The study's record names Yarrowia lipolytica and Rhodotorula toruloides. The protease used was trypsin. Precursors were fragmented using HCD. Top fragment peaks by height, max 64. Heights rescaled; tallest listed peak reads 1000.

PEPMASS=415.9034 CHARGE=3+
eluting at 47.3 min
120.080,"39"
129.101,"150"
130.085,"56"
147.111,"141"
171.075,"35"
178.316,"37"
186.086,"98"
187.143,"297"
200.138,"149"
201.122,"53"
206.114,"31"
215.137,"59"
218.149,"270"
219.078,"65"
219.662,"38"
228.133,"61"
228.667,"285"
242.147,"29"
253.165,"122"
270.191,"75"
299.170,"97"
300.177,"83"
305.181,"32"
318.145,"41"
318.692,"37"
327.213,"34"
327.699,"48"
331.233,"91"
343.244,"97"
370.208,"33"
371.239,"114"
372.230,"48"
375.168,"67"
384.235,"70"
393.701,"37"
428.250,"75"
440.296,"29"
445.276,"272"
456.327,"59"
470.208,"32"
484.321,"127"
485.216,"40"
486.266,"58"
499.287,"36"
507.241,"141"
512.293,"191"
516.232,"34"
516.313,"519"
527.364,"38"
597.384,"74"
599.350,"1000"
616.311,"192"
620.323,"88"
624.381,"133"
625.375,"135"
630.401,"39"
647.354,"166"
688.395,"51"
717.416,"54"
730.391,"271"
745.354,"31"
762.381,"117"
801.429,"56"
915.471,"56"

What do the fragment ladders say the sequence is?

Precursor (3+) at m/z 415.9034: neutral mass 1244.688 Da.

In the y series, reading runs from the C-terminus and begins at water plus a proton (19.018):
y1 147.111: +128.093 = K
y2 218.149: +71.038 = A
y3 331.233: +113.084 = L/I
y4 445.276: +114.043 = N
y5 516.313: +71.037 = A
y6 647.354: +131.041 = M
y7 762.381: +115.027 = D
Going from the last y ion to the whole peptide (MH+): 483.31 = an open gap

b ladder from the N-terminus, baseline proton = 1.007:
b2 270.191: +269.184 = possibly L/I + R (order not shown)
b3 371.239: +101.048 = T
b4 484.321: +113.082 = L/I
b5 599.350: +115.029 = D
b6 730.391: +131.041 = M
b7 801.429: +71.038 = A
b8 915.471: +114.042 = N
End of the b ladder to MH+ - H2O: 312.21 = maybe R + R

Result: [269.184]TLDMANLAK, incomplete where a mass is shown. L stands for leucine or isoleucine, which have the same mass.

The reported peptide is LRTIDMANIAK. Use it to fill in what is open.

- LR: calculated 269.185, observed 269.184
Calculated mass 1244.691 Da; observed 1244.688 Da.

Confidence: firm, 99%
Assignments: y(1)-H2O at 129.101; y(1)-NH3 at 130.085; y(1) at 147.111; internal-AN at 186.086; internal-TI-CO at 187.143; y(2)-H2O at 200.138; y(2)-NH3 at 201.122; internal-TI at 215.137; y(2) at 218.149; internal-NI at 228.133; b(2)-NH3 at 253.165; b(2) at 270.191; internal-ANI at 299.170; b(5)^2+ at 300.177; y(3) at 331.233; a(3) at 343.244; internal-ANIA at 370.208; b(3) at 371.239; y(4)-NH3 at 428.250; y(4) at 445.276; a(4) at 456.327; b(4) at 484.321; internal-RTID at 486.266; y(5)-NH3 at 499.287; y(5) at 516.313; b(5) at 599.350; y(6) at 647.354; b(6) at 730.391; y(7)-NH3 at 745.354; y(7) at 762.381; b(7) at 801.429; b(8) at 915.471